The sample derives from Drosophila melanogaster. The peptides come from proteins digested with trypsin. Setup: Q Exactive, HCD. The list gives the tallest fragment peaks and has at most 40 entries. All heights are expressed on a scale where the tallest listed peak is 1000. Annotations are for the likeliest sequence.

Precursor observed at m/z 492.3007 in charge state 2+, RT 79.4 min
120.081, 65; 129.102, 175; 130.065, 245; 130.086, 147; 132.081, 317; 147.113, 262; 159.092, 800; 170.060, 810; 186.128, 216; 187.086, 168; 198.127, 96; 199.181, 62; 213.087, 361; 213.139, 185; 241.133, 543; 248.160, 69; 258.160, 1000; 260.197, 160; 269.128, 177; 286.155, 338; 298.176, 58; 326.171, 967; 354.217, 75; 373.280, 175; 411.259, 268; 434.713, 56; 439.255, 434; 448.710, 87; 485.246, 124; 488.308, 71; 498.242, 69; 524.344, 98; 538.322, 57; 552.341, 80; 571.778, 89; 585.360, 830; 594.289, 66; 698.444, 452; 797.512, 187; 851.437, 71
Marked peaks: 129.102 y1-H2O, 130.086 y1-NH3, 147.113 y1, 159.092 W immonium, 213.087 int. PD, 258.160 a2, 260.197 y2, 286.155 b2, 326.171 int. IPD, 373.280 y3, 439.255 int. IPDL, 488.308 y4, 585.360 y5, 698.444 y6, 797.512 y7
Matches:
1. WVIPDLIK	0.99
Modifications: none
Chemical formula: C49H78N10O11
Monoisotopic mass: 982.5852 Da
Precursor error: +1.7 ppm
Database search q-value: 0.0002
Order not shown by the fragments: none